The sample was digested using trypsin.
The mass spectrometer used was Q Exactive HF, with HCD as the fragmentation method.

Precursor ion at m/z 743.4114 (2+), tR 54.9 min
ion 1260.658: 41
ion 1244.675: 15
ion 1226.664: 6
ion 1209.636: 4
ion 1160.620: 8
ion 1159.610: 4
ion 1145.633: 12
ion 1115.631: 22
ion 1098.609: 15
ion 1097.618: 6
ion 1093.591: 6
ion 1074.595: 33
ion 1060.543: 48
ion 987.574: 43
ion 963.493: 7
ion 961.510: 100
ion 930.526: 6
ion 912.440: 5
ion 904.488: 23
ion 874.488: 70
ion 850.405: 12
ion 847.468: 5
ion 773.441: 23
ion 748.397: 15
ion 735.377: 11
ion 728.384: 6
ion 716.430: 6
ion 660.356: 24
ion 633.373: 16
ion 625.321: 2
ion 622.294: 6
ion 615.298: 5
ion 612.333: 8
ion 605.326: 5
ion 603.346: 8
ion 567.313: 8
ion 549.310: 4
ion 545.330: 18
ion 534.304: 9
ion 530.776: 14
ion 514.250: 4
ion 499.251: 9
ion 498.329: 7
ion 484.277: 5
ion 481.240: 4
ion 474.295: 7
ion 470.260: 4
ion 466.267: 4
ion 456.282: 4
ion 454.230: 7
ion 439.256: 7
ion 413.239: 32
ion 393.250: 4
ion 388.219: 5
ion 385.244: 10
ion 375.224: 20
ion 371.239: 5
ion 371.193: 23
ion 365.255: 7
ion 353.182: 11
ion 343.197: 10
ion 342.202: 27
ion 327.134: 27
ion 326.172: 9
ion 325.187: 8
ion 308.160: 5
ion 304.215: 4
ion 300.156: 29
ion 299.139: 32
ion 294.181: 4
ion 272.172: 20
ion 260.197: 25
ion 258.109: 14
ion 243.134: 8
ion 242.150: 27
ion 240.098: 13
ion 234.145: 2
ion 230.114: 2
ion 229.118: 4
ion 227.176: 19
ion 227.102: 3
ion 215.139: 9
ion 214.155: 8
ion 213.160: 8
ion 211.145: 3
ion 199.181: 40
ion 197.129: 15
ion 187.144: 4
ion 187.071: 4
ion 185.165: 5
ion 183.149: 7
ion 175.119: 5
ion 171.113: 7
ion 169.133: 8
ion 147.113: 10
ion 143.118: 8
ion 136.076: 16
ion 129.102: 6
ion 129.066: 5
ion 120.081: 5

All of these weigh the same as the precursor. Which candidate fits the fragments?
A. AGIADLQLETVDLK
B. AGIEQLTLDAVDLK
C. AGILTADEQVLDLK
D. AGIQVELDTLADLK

AGIEQLTLDAVDLK, labeled B. Matching b and y ions: 7 for A, 16 for B, 7 for C and 7 for D.

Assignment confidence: secure, 99%
Peak annotations: 147.113 = y1 | 260.197 = y2 | 375.224 = y3 | 474.295 = y4 | 545.330 = y5 | 660.356 = y6 | 773.441 = y7 | 874.488 = y8 | 987.574 = y9 | 1115.631 = y10 | 1244.675 = y11 | 129.066 = b2 | 242.150 = b3 | 371.193 = b4 | 499.251 = b5 | 612.333 = b6 | 129.102 = y1-H2O | 456.282 = y4-H2O | 1097.618 = y10-H2O | 1098.609 = y10-NH3 | 549.310 = y10-H2O^2+ | 1226.664 = y11-H2O | 353.182 = b4-H2O | 481.240 = b5-H2O | 1093.591 = b11-H2O | 214.155 = a3 | 343.197 = a4 | 300.156 = internal GIE | 484.277 = internal IEQL